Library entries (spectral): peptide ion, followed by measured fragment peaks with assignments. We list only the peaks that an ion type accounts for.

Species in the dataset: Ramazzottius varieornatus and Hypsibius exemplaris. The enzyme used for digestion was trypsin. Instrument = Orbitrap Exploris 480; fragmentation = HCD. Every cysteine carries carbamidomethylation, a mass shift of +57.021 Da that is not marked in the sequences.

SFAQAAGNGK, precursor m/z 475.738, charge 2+
120.081 121 imm F
129.102 123 y1-H2O
186.126 71 y2-H2O
207.113 999 a2
235.107 310 b2
306.145 103 b3
318.178 68 y3
375.200 130 y4
446.236 136 y5
517.277 298 y6
628.304 138 y7-NH3
645.328 108 y7
716.371 310 y8
Match confidence: 0.99

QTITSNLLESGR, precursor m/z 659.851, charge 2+
202.119 115 a2
212.103 328 b2-H2O
230.114 156 b2
319.173 271 y3
325.187 163 b3-H2O
427.218 225 b4-NH3
448.217 283 y4
561.300 233 y5
650.848 808 parent-H2O(2+)
657.352 147 y6-NH3
674.383 185 y6
788.427 321 y7
875.464 604 y8
976.507 999 y9
1089.591 582 y10
Match confidence: 0.99

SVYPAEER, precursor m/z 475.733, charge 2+
136.076 912 imm Y
159.113 708 a2
169.097 22 b2-H2O
175.119 87 y1
187.108 302 b2
233.130 39 int. YP-CO
261.124 23 int. YP
298.139 24 int. PAE
301.151 485 y5(2+)
304.162 121 y2
350.170 20 b3
374.168 10 y6-NH3(2+)
382.683 134 y6(2+)
427.181 14 int. PAEE
433.205 46 y3
504.241 188 y4
583.284 14 y5-H2O
584.268 44 y5-NH3
601.294 999 y5
746.342 22 y6-H2O
747.331 31 y6-NH3
764.358 490 y6
Match confidence: 0.99